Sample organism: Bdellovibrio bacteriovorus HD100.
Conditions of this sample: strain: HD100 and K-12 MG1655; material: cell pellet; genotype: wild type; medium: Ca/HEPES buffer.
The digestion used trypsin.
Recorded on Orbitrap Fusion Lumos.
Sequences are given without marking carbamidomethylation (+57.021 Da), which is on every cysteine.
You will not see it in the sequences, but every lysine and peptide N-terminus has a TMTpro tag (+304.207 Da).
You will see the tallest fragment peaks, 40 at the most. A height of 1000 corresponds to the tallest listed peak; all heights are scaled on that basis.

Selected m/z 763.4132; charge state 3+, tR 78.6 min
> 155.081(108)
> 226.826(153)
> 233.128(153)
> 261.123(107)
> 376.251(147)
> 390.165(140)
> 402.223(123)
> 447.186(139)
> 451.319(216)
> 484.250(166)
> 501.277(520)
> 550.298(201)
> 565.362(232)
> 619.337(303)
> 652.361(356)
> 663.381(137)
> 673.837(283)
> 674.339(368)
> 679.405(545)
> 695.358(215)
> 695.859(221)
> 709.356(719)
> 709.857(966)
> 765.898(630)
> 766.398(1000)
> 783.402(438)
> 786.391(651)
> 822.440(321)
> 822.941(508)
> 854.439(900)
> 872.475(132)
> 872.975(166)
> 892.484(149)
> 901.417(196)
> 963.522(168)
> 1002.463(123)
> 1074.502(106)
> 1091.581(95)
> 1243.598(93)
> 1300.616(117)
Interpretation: AFEMAPYEGPLVNNK (almost certain)
Mods: only the fixed ones
Theoretical neutral mass: 2287.2168 Da
Precursor error: +0.4 ppm
Explained intensity: 27%
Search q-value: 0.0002
Species: Bdellovibrio bacteriovorus
Neutral mass: 2287.218 Da
Peak identities: b5+ = 854.44; y3+ = 679.41; b4+ = 783.40; b3+ = 652.36; y2+ = 565.36; y1+ = 451.32; b1+ = 376.25; int(PYE) = 390.17; int(PYEG) = 447.19; b9+ = 1300.62; b8+ = 1243.60